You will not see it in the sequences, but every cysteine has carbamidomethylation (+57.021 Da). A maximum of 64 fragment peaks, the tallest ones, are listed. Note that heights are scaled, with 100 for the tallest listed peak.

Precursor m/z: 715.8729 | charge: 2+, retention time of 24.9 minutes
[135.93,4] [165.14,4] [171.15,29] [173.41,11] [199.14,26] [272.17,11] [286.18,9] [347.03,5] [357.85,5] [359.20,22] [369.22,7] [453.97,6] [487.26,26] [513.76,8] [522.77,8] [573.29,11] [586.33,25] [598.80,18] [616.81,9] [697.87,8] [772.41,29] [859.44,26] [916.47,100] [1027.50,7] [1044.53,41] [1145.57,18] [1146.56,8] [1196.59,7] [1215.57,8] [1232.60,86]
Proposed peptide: VVSTQGSWVQSPR (prob. 0.99)
PTMs: none
Precursor mass error: -0.1 ppm
Explained intensity: 87%
Bond coverage: 10 of 12
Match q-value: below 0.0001
Protein match: Cna protein B-type domain protein (FEAC_27470, A0A0D8FTC9)
Location: 198-210
Neutral mass: 1429.731 Da
Termini: one end was not made by the enzyme
Order taken from the database: P12-R13
Peaks accounted for:
ion	m/z
y2	272.17
y3	359.20
y4	487.26
y5	586.33
y6	772.41
y7	859.44
y8	916.47
y9	1044.53
y9^2+	522.77
y10	1145.57
y10^2+	573.29
y11	1232.60
y11^2+	616.81
b2	199.14
b3	286.18
y9-17	1027.50
y9-18^2+	513.76
y11-17	1215.57
b4-18	369.22
a2	171.15

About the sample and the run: Organism: Ferrimicrobium acidiphilum DSM 19497. Conditions of this sample: strain: DSM 19497; material: cells. The digest was prepared with trypsin. Fragmentation by HCD; spectra measured on Orbitrap Fusion.